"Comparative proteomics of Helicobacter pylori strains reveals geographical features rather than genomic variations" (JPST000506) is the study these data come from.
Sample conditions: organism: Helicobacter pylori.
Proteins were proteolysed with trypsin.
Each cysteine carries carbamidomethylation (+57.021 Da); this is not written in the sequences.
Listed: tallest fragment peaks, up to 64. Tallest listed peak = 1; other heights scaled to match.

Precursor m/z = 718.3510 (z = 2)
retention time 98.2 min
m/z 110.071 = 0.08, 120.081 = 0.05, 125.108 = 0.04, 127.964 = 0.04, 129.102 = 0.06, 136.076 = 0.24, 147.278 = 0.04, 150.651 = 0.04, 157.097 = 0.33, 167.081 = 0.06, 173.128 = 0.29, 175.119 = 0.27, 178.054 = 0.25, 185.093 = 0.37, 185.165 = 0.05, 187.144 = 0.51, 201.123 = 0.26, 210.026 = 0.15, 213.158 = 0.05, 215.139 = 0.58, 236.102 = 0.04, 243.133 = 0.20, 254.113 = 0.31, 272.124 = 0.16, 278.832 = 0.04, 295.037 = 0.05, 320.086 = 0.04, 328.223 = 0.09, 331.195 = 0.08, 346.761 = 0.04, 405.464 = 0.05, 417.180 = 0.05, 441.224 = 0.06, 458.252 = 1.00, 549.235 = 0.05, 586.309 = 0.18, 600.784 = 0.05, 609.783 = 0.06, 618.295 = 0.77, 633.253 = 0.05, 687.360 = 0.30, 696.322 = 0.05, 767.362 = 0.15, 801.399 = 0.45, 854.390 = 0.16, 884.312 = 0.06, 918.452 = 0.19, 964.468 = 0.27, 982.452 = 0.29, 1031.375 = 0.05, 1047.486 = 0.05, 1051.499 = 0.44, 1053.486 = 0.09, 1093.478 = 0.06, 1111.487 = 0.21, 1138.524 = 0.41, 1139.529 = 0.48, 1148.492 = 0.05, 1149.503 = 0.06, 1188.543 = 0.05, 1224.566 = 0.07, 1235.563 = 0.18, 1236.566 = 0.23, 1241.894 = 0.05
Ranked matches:
1. LSPSSYNTQPWR (99%)
PTMs: none
Elemental formula: C64H94N18O20
Mass error: -1.2 ppm
Share of listed intensity explained: 62%
Backbone bonds with an ion: 9 of 11
Order not fixed by the main ion series: L1-S2, P10-W11
Ions assigned: {"136.08": "immonium Y", "157.10": "internal SP-CO", "167.08": "internal SP-H2O", "173.13": "a_2", "175.12": "y_1", "185.09": "internal SP", "201.12": "b_2", "254.11": "internal SPS-H2O", "272.12": "internal SPS", "441.22": "y_3-NH3", "458.25": "y_3", "586.31": "y_4", "609.78": "y_10-NH3++", "618.30": "y_10++", "687.36": "y_5", "801.40": "y_6", "964.47": "y_7", "1051.50": "y_8", "1138.52": "y_9", "1139.53": "y_9 isotope", "1235.56": "y_10", "1236.57": "y_10 isotope"}